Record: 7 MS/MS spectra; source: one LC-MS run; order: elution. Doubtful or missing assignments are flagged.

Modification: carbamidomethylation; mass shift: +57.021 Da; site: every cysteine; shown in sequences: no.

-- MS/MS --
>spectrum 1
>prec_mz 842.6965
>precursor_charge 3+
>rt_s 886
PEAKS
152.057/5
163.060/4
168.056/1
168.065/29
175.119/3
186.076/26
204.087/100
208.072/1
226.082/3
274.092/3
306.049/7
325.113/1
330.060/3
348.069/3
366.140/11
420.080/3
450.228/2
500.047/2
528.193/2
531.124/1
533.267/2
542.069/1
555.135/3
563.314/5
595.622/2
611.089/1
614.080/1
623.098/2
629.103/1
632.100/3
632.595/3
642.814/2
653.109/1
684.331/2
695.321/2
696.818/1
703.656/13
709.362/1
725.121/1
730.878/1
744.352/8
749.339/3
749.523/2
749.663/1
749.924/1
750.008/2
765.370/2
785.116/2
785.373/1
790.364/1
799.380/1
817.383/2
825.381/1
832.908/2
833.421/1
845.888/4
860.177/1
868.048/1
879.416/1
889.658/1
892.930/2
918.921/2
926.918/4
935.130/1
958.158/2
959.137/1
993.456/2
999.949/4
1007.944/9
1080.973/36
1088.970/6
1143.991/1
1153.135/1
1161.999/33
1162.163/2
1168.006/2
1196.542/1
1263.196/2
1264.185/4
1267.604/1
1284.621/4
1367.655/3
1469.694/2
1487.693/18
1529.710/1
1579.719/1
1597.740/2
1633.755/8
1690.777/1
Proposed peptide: YKN[Glycan:HexNAc3Hex3Fuc1]NSDISSTR
Certainty: 90%
Mods: an N-glycan of composition HexNAc3Hex3Fuc1 on N3 | Calculated mass: 2525.0651 Da | Backbone bonds with an ion: 6 of 10 | Order not shown by the fragments: Y1-K2, S5-D6, S8-T10
What each peak is: {"oxonium HexNAc-2H2O": 168.065, "y1": 175.119, "oxonium HexNAc-H2O": 186.076, "oxonium HexNAc": 204.087, "oxonium HexHexNAc": 366.140, "y4": 450.228, "oxonium Hex2HexNAc": 528.193, "y5": 563.314, "Y0²⁺": 642.814, "Y1²⁺": 744.352, "y7": 765.370, "b7-H2O": 817.383, "Y2²⁺": 845.888, "y8": 879.416, "Y2+Fuc²⁺": 918.921, "Y3²⁺": 926.918, "y9": 993.456, "Y4²⁺": 1007.944, "Y5²⁺": 1088.970, "Y0": 1284.621, "Y1": 1487.693, "Y1+Fuc": 1633.755, "Y2": 1690.777}

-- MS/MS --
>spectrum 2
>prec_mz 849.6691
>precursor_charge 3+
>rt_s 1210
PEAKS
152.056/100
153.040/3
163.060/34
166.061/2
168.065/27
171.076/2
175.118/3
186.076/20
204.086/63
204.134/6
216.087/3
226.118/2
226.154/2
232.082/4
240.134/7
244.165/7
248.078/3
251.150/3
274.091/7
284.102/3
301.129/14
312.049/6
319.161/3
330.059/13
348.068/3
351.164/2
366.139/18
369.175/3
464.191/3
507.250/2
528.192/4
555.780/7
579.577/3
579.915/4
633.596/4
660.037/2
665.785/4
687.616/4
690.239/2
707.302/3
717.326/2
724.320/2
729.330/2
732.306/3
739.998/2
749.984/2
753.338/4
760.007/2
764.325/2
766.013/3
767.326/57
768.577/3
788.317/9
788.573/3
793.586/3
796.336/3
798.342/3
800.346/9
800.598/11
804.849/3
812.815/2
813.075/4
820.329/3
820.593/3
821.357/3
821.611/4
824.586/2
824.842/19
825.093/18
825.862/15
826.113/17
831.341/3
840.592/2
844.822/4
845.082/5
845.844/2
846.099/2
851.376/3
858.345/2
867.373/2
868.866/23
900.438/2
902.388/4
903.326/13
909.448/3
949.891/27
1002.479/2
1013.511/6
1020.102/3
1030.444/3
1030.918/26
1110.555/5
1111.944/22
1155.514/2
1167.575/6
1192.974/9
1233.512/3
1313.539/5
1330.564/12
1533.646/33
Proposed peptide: YHYN[Glycan:HexNAc2Hex5]GTFEDGK
Certainty: 90%
Mods: an N-glycan of composition HexNAc2Hex5 on N4 | Calculated mass: 2545.9854 Da | Backbone bonds with an ion: 5 of 10 | Order not shown by the fragments: Y1-H2, G5-E8, G10-K11
What each peak is: {"oxonium HexNAc-2H2O": 168.065, "oxonium HexNAc-H2O": 186.076, "oxonium HexNAc": 204.086, "y2": 204.134, "b2": 301.129, "y3": 319.161, "oxonium HexHexNAc": 366.139, "b3": 464.191, "oxonium Hex2HexNAc": 528.192, "Y2³⁺": 579.577, "Y2³⁺+i": 579.915, "Y3³⁺": 633.596, "Y0²⁺": 665.785, "Y4³⁺": 687.616, "y7": 753.338, "Y1²⁺": 767.326, "y8": 867.373, "Y2²⁺": 868.866, "Y3²⁺": 949.891, "y9": 1030.444, "Y4²⁺": 1030.918, "Y5²⁺": 1111.944, "Y0": 1330.564, "Y1": 1533.646}

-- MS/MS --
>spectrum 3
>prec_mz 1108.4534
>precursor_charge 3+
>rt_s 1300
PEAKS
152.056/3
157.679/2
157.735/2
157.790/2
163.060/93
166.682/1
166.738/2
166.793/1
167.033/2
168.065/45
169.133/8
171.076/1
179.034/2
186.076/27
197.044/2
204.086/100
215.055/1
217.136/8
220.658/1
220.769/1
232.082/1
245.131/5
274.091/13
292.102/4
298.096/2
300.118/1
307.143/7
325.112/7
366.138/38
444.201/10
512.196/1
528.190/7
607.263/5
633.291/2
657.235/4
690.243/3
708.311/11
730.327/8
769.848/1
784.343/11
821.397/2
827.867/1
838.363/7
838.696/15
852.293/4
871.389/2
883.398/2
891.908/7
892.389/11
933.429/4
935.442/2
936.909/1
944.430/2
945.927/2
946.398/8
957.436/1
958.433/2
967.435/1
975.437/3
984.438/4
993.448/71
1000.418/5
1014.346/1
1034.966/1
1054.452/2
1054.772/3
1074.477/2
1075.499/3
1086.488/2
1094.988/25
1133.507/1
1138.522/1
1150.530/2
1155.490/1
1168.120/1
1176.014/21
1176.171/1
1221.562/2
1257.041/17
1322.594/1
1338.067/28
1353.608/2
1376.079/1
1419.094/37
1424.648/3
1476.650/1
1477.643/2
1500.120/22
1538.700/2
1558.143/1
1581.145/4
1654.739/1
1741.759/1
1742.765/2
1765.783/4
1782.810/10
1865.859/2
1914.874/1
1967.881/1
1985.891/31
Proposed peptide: LMSTEASQNITYHCK plus an N-glycan near 1541 Da; its composition is open
Certainty: 90%
What each peak is: {"oxonium HexNAc-2H2O": 168.065, "oxonium HexNAc-H2O": 186.076, "oxonium HexNAc": 204.086, "a2": 217.136, "b2": 245.131, "HC internal": 298.096, "y2": 307.143, "oxonium HexHexNAc": 366.138, "y3": 444.201, "oxonium Hex2HexNAc": 528.190, "y4": 607.263, "b6": 633.291, "y5": 708.311, "b13-NH3²⁺": 730.327, "y13²⁺": 769.848, "Y3³⁺": 784.343, "y6": 821.397, "Y4³⁺": 838.363, "Y4³⁺+i": 838.696, "Y0²⁺": 891.908, "Y5³⁺": 892.389, "y7": 935.442, "Y1²⁺": 993.448, "b10": 1075.499, "Y2²⁺": 1094.988, "y9-NH3": 1133.507, "y9": 1150.530, "Y3²⁺": 1176.014, "y10": 1221.562, "Y4²⁺": 1257.041, "b12-NH3": 1322.594, "Y5²⁺": 1338.067, "y13": 1538.700, "Y0": 1782.810, "Y1": 1985.891}

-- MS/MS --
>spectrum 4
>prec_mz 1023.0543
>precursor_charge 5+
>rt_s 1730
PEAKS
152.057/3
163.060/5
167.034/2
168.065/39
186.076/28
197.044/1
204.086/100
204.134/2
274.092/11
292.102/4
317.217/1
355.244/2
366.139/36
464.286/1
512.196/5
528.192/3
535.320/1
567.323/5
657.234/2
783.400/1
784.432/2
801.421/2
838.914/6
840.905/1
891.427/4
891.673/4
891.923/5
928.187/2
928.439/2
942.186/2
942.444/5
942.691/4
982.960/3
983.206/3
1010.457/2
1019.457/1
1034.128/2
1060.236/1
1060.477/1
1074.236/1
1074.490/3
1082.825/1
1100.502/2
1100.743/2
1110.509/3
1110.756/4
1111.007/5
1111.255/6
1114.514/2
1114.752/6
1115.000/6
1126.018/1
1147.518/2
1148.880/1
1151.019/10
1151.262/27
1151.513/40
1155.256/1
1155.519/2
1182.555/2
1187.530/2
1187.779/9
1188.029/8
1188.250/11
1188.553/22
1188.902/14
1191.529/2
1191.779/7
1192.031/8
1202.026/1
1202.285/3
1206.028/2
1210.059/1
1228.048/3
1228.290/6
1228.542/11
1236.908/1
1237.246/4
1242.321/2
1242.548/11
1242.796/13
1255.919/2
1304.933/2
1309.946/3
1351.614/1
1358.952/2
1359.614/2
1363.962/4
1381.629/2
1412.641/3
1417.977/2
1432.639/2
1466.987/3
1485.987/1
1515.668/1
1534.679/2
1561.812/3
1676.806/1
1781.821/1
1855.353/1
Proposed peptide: VVRPDSELGERPPEDNQSFQYDHEAFLGK plus an N-glycan near 1752 Da; its composition is open
Certainty: 90%
What each peak is: {"oxonium HexNAc-2H2O": 168.065, "oxonium HexNAc-H2O": 186.076, "oxonium HexNAc": 204.086, "y2": 204.134, "oxonium NeuAc-H2O": 274.092, "oxonium NeuAc": 292.102, "y3": 317.217, "b3": 355.244, "oxonium HexHexNAc": 366.139, "y4": 464.286, "oxonium Hex2HexNAc": 528.192, "y5": 535.320, "b5": 567.323, "oxonium HexHexNAcNeuAc": 657.234, "b7": 783.400, "y7": 801.421, "b15²⁺": 838.914, "Y1⁴⁺": 891.427, "Y1⁴⁺+i": 891.673, "Y1⁴⁺+2i": 891.923, "Y2⁴⁺": 942.186, "Y2⁴⁺+i": 942.444, "Y2⁴⁺+2i": 942.691, "Y2³⁺": 1255.919, "Y3³⁺": 1309.946, "Y4³⁺": 1363.962, "Y5³⁺": 1417.977, "b14": 1561.812, "b15": 1676.806, "Y1²⁺": 1781.821}

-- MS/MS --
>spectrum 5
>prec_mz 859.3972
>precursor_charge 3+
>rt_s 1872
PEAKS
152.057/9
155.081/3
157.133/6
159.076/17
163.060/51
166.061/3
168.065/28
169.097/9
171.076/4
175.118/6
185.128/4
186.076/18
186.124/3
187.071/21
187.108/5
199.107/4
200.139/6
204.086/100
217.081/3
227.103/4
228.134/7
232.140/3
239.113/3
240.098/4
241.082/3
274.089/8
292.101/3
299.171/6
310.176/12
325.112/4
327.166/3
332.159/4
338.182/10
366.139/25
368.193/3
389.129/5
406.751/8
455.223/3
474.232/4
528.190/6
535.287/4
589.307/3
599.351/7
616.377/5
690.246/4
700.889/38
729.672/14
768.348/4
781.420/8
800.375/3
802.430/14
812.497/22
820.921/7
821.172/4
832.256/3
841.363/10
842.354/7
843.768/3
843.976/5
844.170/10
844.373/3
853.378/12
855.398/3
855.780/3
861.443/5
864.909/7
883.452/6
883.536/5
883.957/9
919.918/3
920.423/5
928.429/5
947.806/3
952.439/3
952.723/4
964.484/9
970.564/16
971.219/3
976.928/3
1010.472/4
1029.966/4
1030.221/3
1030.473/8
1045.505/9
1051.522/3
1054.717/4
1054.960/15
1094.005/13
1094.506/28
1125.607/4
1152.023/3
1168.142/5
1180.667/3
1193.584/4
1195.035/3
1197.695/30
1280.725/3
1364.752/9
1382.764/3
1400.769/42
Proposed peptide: NLSAPVTLNLR, glycosylated (about 1378 Da of glycan, composition uncertain)
Certainty: 90%
What each peak is: {"SA internal": 159.076, "oxonium HexNAc-2H2O": 168.065, "AP internal": 169.097, "y1": 175.118, "oxonium HexNAc-H2O": 186.076, "a2": 200.139, "oxonium HexNAc": 204.086, "b2": 228.134, "oxonium HexHexNAc": 366.139, "b4-H2O": 368.193, "y7²⁺": 406.751, "oxonium Hex2HexNAc": 528.190, "Y2³⁺": 535.287, "Y3³⁺": 589.307, "y5-NH3": 599.351, "y5": 616.377, "Y1²⁺": 700.889, "Y2²⁺": 802.430, "y7": 812.497, "Y3²⁺": 883.452, "y8": 883.536, "Y3²⁺+i": 883.957, "Y4²⁺": 964.484, "y9": 970.564, "Y5²⁺": 1045.505, "Y0": 1197.695, "Y1": 1400.769}

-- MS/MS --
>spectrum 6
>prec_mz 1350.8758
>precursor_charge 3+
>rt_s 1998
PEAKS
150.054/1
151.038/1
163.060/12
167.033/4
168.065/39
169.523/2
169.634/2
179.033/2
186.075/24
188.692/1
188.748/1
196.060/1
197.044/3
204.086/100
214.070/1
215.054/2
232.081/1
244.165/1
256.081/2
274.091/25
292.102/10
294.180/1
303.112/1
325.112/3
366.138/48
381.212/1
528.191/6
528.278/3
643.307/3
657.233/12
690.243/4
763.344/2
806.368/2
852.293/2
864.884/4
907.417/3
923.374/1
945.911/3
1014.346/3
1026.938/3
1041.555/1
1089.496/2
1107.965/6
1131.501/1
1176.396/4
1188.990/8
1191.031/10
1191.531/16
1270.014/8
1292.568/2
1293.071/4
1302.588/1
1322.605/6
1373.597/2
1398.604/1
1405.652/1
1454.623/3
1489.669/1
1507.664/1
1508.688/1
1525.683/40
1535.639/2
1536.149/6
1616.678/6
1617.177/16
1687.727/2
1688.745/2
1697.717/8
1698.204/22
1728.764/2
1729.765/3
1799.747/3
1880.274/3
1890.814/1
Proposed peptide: not identified

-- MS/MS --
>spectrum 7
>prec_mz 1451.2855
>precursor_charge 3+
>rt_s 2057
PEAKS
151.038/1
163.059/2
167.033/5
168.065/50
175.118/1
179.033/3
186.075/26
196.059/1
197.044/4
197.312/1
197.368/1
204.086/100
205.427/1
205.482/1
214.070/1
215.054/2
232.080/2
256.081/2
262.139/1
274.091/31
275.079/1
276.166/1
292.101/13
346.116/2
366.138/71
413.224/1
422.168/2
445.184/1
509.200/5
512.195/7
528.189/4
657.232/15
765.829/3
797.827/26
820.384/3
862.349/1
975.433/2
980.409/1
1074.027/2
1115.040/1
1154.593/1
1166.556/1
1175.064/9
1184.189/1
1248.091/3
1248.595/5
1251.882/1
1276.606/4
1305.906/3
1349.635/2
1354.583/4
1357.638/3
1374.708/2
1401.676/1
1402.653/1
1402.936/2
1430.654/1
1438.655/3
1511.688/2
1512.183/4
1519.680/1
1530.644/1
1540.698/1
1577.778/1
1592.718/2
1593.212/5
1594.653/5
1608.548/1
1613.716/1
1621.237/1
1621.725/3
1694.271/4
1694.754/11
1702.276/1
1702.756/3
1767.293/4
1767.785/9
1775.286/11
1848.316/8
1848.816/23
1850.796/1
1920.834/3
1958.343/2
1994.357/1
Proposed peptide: MSIQGCVAQPSSFLLNHTR with an N-glycan of about 2206 Da, composition not settled
Certainty: 90%
What each peak is: {"oxonium HexNAc-2H2O": 168.065, "y1": 175.118, "oxonium HexNAc-H2O": 186.075, "oxonium HexNAc": 204.086, "oxonium NeuAc-H2O": 274.091, "y2": 276.166, "oxonium NeuAc": 292.101, "QGC internal": 346.116, "oxonium HexHexNAc": 366.138, "y3": 413.224, "QGCV internal": 445.184, "oxonium HexHexNAcFuc": 512.195, "oxonium Hex2HexNAc": 528.189, "oxonium HexHexNAcNeuAc": 657.232, "b9": 975.433, "y10-NH3": 1154.593, "Y1²⁺": 1175.064, "Y1+Fuc²⁺": 1248.091, "Y1+Fuc²⁺+i": 1248.595, "Y2²⁺": 1276.606, "Y2+Fuc²⁺": 1349.635, "Y3²⁺": 1357.638, "Y4²⁺": 1438.655, "Y5²⁺": 1519.680}

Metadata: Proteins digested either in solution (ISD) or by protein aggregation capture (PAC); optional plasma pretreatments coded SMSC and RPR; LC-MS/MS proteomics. Proteins were cut into peptides with trypsin. The spectra were recorded with HCD fragmentation.